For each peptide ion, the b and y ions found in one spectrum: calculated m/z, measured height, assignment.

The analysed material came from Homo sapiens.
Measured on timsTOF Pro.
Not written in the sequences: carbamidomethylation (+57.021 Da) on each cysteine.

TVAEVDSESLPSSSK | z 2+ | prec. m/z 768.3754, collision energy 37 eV
234.145  44% y2
272.160  32% b3
321.177  55% y3
401.203  68% b4
500.271  42% b5
505.262  39% y5
615.298  52% b6
618.346  35% y6
705.378  19% y7
831.373  45% b8
834.420  100% y8
918.405  18% b9
921.452  36% y9
1036.479  52% y10
1135.548  33% y11
1264.590  31% y12
1335.627  29% y13

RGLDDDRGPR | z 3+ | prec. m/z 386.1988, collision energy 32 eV
272.172  27% y2
327.214  68% b3
329.193  75% y3
358.178  100% y6++
442.241  92% b4
557.268  47% b5
672.295  38% b6

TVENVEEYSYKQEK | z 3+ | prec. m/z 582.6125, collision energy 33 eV
404.214  88% y3
532.309  53% y4
602.280  71% y9++
695.372  71% y5
773.357  100% y12++
782.404  36% y6
945.468  49% y7
1074.510  63% y8
1203.553  53% y9
1302.621  38% y10

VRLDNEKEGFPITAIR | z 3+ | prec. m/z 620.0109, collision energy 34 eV
460.288  33% y4
573.372  100% y5
598.331  58% b5
670.425  36% y6
727.373  52% b6
817.493  61% y7
855.468  36% b7
874.515  61% y8
1003.557  23% y9
1188.601  18% b10

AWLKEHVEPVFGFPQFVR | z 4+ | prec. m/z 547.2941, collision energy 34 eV
258.124  19% b2
383.206  83% b6++
421.256  64% y3
545.788  100% b9++
549.314  40% y4
628.345  59% b5
646.367  52% y5
697.367  70% b12++
765.404  36% b6
793.436  44% y6
819.427  41% b14++
850.457  83% y7
864.473  53% b7

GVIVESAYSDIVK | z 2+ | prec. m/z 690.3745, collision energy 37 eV
246.181  87% y2
561.324  69% y5
724.388  64% y6
795.425  24% y7
882.457  72% y8
1011.499  100% y9
1110.568  61% y10
1223.652  34% y11

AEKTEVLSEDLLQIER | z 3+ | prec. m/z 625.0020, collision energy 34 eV
329.698  100% y5++
417.246  64% y3
430.230  51% b4
545.304  58% y4
658.341  59% b6
658.388  72% y5
664.851  72% b12++
771.425  73% b7
771.472  47% y6
785.422  62% b14++
886.499  61% y7
987.499  66% b9
1015.542  51% y8
1102.574  16% y9
1215.610  22% b11

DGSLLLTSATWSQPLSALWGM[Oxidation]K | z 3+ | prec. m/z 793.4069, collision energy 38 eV
260.088  89% b3
351.170  74% y3
373.172  10% b4
486.256  77% b5
509.773  100% y9++
537.249  83% y4
599.340  80% b6
617.318  20% y11++
650.333  8% y5
700.388  62% b7
721.370  56% y6
760.882  94% y13++
808.402  53% y7
858.457  56% b9
921.486  41% y8
946.982  70% y17++
959.504  39% b10
1018.539  91% y9
1145.584  80% b11
1146.598  73% y10
1232.616  47% b12
1233.630  41% y11

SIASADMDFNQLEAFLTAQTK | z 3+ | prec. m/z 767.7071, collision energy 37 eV
248.160  74% y2
272.160  52% b3
430.230  65% b5
447.256  39% y4
545.257  46% b6
548.304  38% y5
661.388  46% y6
676.297  49% b7
791.324  40% b8
808.456  54% y7
879.493  100% y8
938.392  62% b9
971.964  12% y17++
1008.536  39% y9
1052.435  51% b10
1121.620  33% y10
1180.494  29% b11
1249.679  42% y11

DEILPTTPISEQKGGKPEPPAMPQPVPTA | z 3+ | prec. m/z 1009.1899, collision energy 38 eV
245.077  67% b2
288.155  65% y3
358.161  100% b3
471.245  51% b4
484.277  28% y5
568.298  25% b5
709.388  46% y7
840.428  19% y8
915.483  31% y18++
1009.526  23% b19++
1159.091  49% b22++
1271.646  50% b24++
1278.162  63% y25++
1331.666  21% y13
1334.704  68% y26++
1369.707  67% b26++

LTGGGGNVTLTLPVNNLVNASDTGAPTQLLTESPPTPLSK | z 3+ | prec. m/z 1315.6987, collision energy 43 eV
444.282  58% y4
642.382  61% y6
739.435  64% y7
826.467  68% y8
870.468  33% b10
971.516  46% b11
1056.557  8% y10
1084.600  100% b12
1113.068  47% y22++
1169.641  67% y11

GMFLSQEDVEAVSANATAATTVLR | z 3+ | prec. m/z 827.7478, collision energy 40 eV
189.069  6% b2
288.203  100% y2
488.319  61% y4
536.254  51% b5
589.367  31% y5
660.404  69% y6
664.312  28% b6
731.441  35% y7
793.355  40% b7
832.489  52% y8
908.382  31% b8
1007.450  28% b9
1017.569  51% y10
1088.606  35% y11

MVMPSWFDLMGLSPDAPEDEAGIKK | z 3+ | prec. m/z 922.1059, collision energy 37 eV
231.116  74% b2
275.208  6% y2
362.157  57% b3
445.235  17% y8++
493.761  54% y9++
529.280  73% y10++
586.793  59% y11++
635.320  79% y12++
645.393  100% y6
678.836  66% y13++
732.321  32% b6
760.420  38% y7
879.389  80% b7
889.463  44% y8
943.464  56% y18++
986.515  54% y9
994.416  40% b8
1016.998  78% y19++
1057.552  41% y10
1110.038  17% y20++
1153.554  44% y21++
1202.080  96% y22++
1267.601  98% y23++
1269.632  50% y12
1317.135  42% y24++
1469.748  35% y14
1526.770  22% y15
1657.810  25% y16

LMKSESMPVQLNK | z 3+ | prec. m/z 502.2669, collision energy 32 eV
261.156  100% y2
301.187  7% y5++
374.240  49% y3
460.259  52% b4
502.298  15% y4
589.301  44% b5
601.367  69% y5
676.333  48% b6
698.420  44% y6
807.374  7% b7